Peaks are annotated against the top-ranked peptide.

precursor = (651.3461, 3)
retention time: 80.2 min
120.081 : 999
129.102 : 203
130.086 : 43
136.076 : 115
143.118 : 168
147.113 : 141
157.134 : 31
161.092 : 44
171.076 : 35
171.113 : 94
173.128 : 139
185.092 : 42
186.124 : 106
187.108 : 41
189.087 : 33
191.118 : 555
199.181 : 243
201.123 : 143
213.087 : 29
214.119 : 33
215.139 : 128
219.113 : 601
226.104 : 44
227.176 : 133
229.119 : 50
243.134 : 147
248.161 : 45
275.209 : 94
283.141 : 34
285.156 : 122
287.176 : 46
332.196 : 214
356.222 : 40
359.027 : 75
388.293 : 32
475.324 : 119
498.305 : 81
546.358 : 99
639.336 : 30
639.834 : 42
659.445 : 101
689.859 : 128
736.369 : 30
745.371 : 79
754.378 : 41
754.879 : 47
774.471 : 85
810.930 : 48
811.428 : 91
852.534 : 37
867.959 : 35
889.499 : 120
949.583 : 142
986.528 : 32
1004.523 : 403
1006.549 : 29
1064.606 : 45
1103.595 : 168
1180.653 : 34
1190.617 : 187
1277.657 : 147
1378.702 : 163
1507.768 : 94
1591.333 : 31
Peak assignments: 147.113 -> y1, 275.209 -> y2, 388.293 -> y3, 475.324 -> y4, 546.358 -> y5, 659.445 -> y6, 774.471 -> y7, 889.499 -> y8, 1004.523 -> y9, 1103.595 -> y10, 1190.617 -> y11, 1277.657 -> y12, 639.336 -> y12++, 1378.702 -> y13, 689.859 -> y13++, 1507.768 -> y14, 754.378 -> y14++, 810.930 -> y15++, 219.113 -> b2, 332.196 -> b3, 129.102 -> y1-H2O, 130.086 -> y1-NH3, 986.528 -> y9-H2O, 745.371 -> y14-H2O++, 191.118 -> a2, 161.092 -> internal TS-CO, 171.076 -> internal TS-H2O, 173.128 -> internal SL-CO, 187.108 -> internal SV, 189.087 -> internal TS, 199.181 -> internal LL-CO, 201.123 -> internal SL, 215.139 -> internal LE-CO, 227.176 -> internal LL, 229.119 -> internal DL, 243.134 -> internal LE, 120.081 -> imm F, 639.834 -> y12++ isotope, 754.879 -> y14++ isotope, 811.428 -> y15++ isotope
Plausible peptides: {"FALLETSSVDDDLASLKK": "99%"}
Mods: none; Monoisotopic mass: 1951.0150 Da; Precursor mass error: +0.8 ppm; Explained intensity: 81%; Bond coverage: 16 of 17; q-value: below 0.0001; Protein: Membrane-associated 30 kDa protein, chloroplastic (LOC101257824, A0A3Q7IQI8); Residues: 267-284; Organism: Solanum lycopersicum; Neutral mass: 1951.016 Da; Residues the ladder does not order: F1-A2

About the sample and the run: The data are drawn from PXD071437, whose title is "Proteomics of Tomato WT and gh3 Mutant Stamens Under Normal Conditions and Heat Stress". Sample: Solanum lycopersicum. Sample details: strain: Micro-Tom; material: stamens from 10 mm floral buds. Peptides were produced with trypsin as the protease. Acquisition was done on Q Exactive.